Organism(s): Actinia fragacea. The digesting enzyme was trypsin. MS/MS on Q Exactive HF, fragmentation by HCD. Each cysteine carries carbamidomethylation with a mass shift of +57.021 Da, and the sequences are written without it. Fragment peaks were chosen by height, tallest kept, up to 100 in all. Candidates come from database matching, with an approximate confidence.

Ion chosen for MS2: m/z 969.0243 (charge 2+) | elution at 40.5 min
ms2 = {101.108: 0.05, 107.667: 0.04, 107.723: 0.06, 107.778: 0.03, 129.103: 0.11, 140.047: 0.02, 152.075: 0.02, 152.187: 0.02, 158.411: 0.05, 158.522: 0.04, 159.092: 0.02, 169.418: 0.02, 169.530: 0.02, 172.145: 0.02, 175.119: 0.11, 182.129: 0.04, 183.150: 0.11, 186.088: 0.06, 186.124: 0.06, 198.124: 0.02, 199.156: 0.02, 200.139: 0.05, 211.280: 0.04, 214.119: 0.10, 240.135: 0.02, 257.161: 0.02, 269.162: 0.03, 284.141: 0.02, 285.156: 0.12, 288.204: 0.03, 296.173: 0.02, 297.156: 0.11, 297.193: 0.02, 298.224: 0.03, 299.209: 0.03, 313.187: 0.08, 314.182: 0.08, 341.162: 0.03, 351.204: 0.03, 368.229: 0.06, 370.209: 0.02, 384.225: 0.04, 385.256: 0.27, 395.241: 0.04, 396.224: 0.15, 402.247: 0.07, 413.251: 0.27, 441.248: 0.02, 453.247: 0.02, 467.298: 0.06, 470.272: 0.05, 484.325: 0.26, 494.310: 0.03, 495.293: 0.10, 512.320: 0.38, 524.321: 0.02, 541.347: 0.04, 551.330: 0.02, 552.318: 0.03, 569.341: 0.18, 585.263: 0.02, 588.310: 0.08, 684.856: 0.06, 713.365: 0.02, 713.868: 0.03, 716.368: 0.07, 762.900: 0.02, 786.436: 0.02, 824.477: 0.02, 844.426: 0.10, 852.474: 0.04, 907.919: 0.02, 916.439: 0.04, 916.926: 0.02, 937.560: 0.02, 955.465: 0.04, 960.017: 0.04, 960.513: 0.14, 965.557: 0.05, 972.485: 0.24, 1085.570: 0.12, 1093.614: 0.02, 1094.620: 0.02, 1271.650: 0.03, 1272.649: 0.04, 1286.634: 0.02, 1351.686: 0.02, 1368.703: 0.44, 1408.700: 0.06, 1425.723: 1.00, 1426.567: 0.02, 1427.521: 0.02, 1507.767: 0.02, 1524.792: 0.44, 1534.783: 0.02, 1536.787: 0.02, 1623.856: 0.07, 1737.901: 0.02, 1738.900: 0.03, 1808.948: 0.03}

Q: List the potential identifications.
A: KANVVGPWIQQQGENLR
How sure: 99%

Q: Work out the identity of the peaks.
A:
- a(1), 101.108
- immonium W, 159.092
- a(2), 172.145
- y(1), 175.119
- b(2)-H2O, 182.129
- internal AN, 186.088
- internal NV-CO, 186.124
- b(2), 200.139
- internal NV, 214.119
- internal PW, 284.141
- internal ANV, 285.156
- y(2), 288.204
- b(3)-H2O, 296.173
- b(3)-NH3, 297.156
- internal NVV, 313.187
- b(3), 314.182
- internal GPW, 341.162
- internal IQQ, 370.209
- internal ANVV, 384.225
- a(4), 385.256
- b(4)-H2O, 395.241
- b(4)-NH3, 396.224
- y(3), 402.247
- b(4), 413.251
- a(5), 484.325
- b(5)-H2O, 494.310
- b(5)-NH3, 495.293
- b(5), 512.320
- a(6), 541.347
- b(6)-H2O, 551.330
- b(6)-NH3, 552.318
- b(6), 569.341
- y(5), 588.310
- y(11)++, 684.856
- y(12)++, 713.365
- y(12)++ isotope, 713.868
- y(6), 716.368
- y(13)++, 762.900
- a(8), 824.477
- y(7), 844.426
- b(8), 852.474
- a(9), 937.560
- y(8)-NH3, 955.465
- parent-H2O++, 960.017
- parent-NH3++, 960.513
- b(9), 965.557
- y(8), 972.485
- y(9), 1085.570
- b(10), 1093.614
- b(10) isotope, 1094.620
- y(10), 1271.650
- y(10) isotope, 1272.649
- y(11)-NH3, 1351.686
- y(11), 1368.703
- y(12)-NH3, 1408.700
- y(12), 1425.723
- y(13)-NH3, 1507.767
- y(13), 1524.792
- y(14), 1623.856
- y(15), 1737.901
- y(15) isotope, 1738.900
- y(16), 1808.948

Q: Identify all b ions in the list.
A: b2, b3, b4, b5, b6, b8, b9 and b10.

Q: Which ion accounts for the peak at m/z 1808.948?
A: m/z: 1808.948 | Ion: y(16) | Description: the last 16 residues (ANVVGPWIQQQGENLR), charge 1+

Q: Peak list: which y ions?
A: y1, y2, y3, y5, y6, y7, y8, y9, y10, y11, y12, y13, y14, y15 and y16.

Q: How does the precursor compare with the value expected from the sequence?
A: Expected m/z 969.0212; deviation +3.2 ppm.